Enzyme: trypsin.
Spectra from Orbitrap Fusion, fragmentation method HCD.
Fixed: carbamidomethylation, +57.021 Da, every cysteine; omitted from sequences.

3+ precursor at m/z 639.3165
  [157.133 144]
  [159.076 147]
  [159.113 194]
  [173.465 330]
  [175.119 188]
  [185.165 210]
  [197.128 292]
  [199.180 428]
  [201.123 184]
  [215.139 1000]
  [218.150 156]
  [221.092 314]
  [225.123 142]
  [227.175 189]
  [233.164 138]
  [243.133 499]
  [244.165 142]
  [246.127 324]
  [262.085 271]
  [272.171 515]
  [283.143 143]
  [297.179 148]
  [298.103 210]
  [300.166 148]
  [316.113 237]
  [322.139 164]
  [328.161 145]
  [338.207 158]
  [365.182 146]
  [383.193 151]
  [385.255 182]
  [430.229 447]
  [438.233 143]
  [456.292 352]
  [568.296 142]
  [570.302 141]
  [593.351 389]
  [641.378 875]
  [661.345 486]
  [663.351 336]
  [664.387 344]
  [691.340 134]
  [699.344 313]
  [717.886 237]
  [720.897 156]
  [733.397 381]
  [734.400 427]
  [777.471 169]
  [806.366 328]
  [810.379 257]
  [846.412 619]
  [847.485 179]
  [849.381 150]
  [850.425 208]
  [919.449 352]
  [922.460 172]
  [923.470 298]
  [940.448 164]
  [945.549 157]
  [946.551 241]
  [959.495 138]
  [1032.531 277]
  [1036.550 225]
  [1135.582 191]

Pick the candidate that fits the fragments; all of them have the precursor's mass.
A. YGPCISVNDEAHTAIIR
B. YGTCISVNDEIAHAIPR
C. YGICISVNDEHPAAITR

B fits best. The matched b and y ions number 4 for A, 14 for B and 2 for C.

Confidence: almost certain
Labelled peaks:
ion	m/z
y1	175.12
b2	221.09
y2	272.17
y5^2	297.18
b3	322.14
y3	385.26
y4	456.29
y10^2	568.30
y5	593.35
y12^2	661.35
y6	664.39
y13^2	717.89
y7	777.47
y10	1135.58
Probably mixed in: EIILDNFPDAK, 2+, precursor 637.83. Ions: y2 218.15, b2 243.13, y4 430.23, y6 691.34, y7 806.37, y8 919.45, y9 1032.53